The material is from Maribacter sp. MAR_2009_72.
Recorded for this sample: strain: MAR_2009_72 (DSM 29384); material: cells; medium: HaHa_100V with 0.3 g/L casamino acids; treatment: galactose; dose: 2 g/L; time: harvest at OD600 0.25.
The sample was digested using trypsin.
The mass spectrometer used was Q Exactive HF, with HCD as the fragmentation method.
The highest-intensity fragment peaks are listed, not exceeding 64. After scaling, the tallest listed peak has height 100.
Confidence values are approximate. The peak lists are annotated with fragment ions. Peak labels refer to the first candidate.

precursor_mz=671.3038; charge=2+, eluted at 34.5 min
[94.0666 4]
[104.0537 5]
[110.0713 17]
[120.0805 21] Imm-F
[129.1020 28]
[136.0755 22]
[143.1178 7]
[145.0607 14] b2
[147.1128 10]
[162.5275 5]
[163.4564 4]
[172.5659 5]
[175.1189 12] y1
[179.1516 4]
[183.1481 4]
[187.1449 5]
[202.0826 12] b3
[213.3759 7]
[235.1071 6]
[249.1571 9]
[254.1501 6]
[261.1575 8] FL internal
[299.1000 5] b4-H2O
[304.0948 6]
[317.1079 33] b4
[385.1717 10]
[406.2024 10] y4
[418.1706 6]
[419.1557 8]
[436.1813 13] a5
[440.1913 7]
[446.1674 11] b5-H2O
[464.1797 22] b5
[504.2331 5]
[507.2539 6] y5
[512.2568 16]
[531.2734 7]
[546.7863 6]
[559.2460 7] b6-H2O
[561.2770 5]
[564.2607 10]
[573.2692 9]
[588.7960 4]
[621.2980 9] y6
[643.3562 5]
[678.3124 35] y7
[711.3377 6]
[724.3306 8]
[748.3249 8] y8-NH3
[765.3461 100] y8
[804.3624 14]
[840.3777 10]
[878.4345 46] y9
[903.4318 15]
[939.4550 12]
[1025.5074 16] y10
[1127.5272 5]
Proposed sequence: SGGDFLSGNTGSSR
Match confidence: confident, 99%
Mods: none | Chemical formula: C53H84N18O23 | Error: -2.0 ppm | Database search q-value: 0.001 | Neutral mass: 1340.593 Da | Stretches of unproven order: S1-G2, G11-S13